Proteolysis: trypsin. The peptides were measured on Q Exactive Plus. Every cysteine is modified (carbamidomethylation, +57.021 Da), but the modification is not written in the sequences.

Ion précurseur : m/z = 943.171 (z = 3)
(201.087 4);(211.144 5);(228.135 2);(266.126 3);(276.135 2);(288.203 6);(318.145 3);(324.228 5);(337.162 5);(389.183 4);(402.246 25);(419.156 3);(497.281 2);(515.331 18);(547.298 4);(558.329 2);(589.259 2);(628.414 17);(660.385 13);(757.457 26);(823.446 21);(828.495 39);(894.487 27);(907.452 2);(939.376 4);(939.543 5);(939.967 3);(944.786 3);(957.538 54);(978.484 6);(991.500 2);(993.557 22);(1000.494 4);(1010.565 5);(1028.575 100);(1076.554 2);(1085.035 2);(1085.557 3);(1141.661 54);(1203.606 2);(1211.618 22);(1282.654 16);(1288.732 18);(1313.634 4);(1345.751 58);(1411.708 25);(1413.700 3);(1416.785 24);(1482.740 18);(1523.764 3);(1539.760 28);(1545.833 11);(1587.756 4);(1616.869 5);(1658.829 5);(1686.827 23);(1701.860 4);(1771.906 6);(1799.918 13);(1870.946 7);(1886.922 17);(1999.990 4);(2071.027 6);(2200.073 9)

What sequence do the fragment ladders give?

The neutral mass calculated from the precursor m/z 943.171 and charge 3+ is 2826.491 Da.

y ions: C-terminus first, starting mass water plus a proton (19.018):
y2 288.203: +269.185 = possibly L/I + R
y3 402.246: +114.043 = N
y4 515.331: +113.085 = L/I
y5 628.414: +113.083 = L/I
y6 757.457: +129.043 = E
y7 828.495: +71.038 = A
y8 957.538: +129.043 = E
y9 1028.575: +71.037 = A
y10 1141.661: +113.086 = L/I
y11 1288.732: +147.071 = F
y12 1345.751: +57.019 = G
y13 1416.785: +71.034 = A
y14 1545.833: +129.048 = E
y15 1616.869: +71.036 = A
The gap from the last y ion to the whole peptide (MH+) is 1210.63, which corresponds to an open gap

Series: b; read from: N-terminus; start: a proton (1.007):
b(n) 266.126: +265.119 = possibly H + Q
b(n) 337.162: +71.036 = A
b(n) 547.298: +210.136 = possibly L/I + P
b(n) 660.385: +113.087 = L/I
b(n) 823.446: +163.061 = Y
b(n) 894.487: +71.041 = A
b(n) 993.557: +99.070 = V
b(n) 1211.618: +218.061 = possibly A + M(+15.99), or M + S
b(n) 1282.654: +71.036 = A
b(n) 1411.708: +129.054 = E
b(n) 1482.740: +71.032 = A
b(n) 1539.760: +57.020 = G
b(n) 1686.827: +147.067 = F
b(n) 1799.918: +113.091 = L/I
b(n) 1870.946: +71.028 = A
b(n) 1999.990: +129.044 = E
b(n) 2071.027: +71.037 = A
b(n) 2200.073: +129.046 = E

What the steps support is [gap 265.119]A[gap 210.136]LYAV[gap 218.061]AEAGFLAEAELLN[gap 269.185]; they leave the rest open. Leu and Ile weigh the same, so both are written L.

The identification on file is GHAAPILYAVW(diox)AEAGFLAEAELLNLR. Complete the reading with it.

265.119: GHA, 265.117 by calculation
210.136: PI, 210.137 by calculation
218.061: W(diox), 218.069 by calculation
269.185: LR, 269.185 by calculation
The peptide's calculated mass is 2826.470 Da.

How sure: 90%
Explained peaks: 201.09 (int(AE)), 211.14 (int(PI)), 228.14 (int(LN)), 266.13 (b_3), 276.14 (int(AGF)), 288.20 (y_2), 318.15 (int(VW(diox))), 324.23 (int(PIL)), 337.16 (b_4), 389.18 (int(AVW(diox))), 402.25 (y_3), 419.16 (int(W(diox)AE)), 497.28 (b_10 2+), 515.33 (y_4), 547.30 (b_6), 558.33 (int(PILYA)), 628.41 (y_5), 660.39 (b_7), 757.46 (y_6), 823.45 (b_8), 828.50 (y_7), 894.49 (b_9), 957.54 (y_8), 991.50 (b_19-H2O 2+), 993.56 (b_10), 1000.49 (b_19 2+), 1010.57 (y_9-H2O), 1028.58 (y_9), 1141.66 (y_10), 1211.62 (b_11), 1282.65 (b_12), 1288.73 (y_11), 1345.75 (y_12), 1411.71 (b_13), 1416.79 (y_13), 1482.74 (b_14), 1539.76 (b_15), 1545.83 (y_14), 1616.87 (y_15), 1658.83 (a_16), 1686.83 (b_16), 1799.92 (b_17), 1870.95 (b_18), 1999.99 (b_19), 2071.03 (b_20), 2200.07 (b_21)